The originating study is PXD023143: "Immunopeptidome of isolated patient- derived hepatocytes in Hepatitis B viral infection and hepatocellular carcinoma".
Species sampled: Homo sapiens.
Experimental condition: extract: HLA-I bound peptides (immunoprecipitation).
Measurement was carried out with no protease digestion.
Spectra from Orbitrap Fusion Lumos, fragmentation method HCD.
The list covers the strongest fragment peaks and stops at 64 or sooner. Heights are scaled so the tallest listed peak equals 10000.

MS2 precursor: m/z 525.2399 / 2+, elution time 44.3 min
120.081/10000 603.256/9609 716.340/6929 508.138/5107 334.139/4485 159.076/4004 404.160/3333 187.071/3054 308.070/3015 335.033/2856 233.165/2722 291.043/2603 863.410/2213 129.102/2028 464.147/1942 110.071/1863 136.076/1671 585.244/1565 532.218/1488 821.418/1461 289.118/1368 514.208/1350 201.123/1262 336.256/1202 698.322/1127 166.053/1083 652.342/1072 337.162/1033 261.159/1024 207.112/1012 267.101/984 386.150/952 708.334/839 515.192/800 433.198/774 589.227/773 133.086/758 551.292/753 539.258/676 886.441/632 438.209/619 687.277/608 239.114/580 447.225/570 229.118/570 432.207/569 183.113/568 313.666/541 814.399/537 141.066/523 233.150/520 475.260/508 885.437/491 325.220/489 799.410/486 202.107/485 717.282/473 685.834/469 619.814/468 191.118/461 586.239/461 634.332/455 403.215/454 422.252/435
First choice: DAFLAQHTM[+15.9949] [confident, 99%]
Mods: oxidation on M9; Theoretical neutral mass: 1048.4648 Da; Bond coverage: 7 of 8; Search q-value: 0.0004; From protein: V-type proton ATPase 116 kDa subunit a 3 (TCIRG1, Q13488); Location: 489-497; Order not fixed by the main ion series: D1-A2
Labelled peaks: 110.071: immonium H, 120.081: immonium F, 159.076: a2, 166.053: y1, 187.071: b2, 233.165: internal FL-CO, 239.114: internal HT, 261.159: internal FL, 267.101: y2, 334.139: b3, 337.162: internal AQH, 386.150: y3-H2O, 404.160: y3, 432.207: y7 2+, 438.209: internal AQHT, 447.225: b4, 514.208: y4-H2O, 515.192: y4-NH3, 532.218: y4, 539.258: y5-CH4SO, 585.244: y5-H2O, 603.256: y5, 652.342: y6-CH4SO, 698.322: y6-H2O, 716.340: y6, 799.410: y7-CH4SO, 863.410: y7